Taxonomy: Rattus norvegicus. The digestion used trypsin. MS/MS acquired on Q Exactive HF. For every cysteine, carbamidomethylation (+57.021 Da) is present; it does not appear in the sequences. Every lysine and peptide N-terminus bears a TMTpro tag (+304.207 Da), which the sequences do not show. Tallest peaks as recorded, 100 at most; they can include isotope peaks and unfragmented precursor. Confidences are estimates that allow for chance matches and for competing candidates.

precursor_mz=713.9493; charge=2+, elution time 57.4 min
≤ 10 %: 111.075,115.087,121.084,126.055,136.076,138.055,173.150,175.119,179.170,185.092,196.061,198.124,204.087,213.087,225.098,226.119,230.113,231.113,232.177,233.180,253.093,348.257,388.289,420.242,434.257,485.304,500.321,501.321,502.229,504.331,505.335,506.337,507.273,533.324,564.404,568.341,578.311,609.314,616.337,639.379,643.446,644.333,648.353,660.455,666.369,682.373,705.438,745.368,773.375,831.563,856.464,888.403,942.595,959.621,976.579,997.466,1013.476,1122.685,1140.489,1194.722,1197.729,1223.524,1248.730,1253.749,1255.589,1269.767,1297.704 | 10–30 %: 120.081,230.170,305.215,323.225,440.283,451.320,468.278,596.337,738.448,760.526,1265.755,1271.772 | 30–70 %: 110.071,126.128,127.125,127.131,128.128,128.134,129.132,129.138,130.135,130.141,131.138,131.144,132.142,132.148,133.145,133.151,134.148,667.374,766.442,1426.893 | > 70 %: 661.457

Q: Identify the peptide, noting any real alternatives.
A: YQAVPLK
Probability correct: 0.99
Could also be: nothing close

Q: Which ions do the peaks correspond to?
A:
m/z 661.457: y3
m/z 766.442: b4
m/z 132.148: tag reporter
m/z 128.134: tag reporter
m/z 133.151: tag reporter
m/z 127.125: tag reporter
m/z 133.145: tag reporter
m/z 131.144: tag reporter
m/z 130.141: tag reporter
m/z 130.135: tag reporter
m/z 127.131: tag reporter
m/z 129.132: tag reporter
m/z 131.138: tag reporter
m/z 134.148: tag reporter
m/z 1426.893: precursor
m/z 667.374: b3
m/z 129.138: tag reporter
m/z 128.128: tag reporter
m/z 132.142: tag reporter
m/z 126.128: tag reporter
m/z 451.320: y1
m/z 596.337: b2
m/z 468.278: b1
m/z 305.215: whole tag
m/z 738.448: a4
m/z 760.526: y4
m/z 440.283: a1
m/z 639.379: a3
m/z 136.076: imm Y
m/z 831.563: y5
m/z 564.404: y2
m/z 959.621: y6
m/z 976.579: b6
m/z 942.595: y6-NH3
m/z 568.341: a2
m/z 705.438: precursor-NH3^2
m/z 643.446: y3-H2O

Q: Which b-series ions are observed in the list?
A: b1, b2, b3, b4 and b6.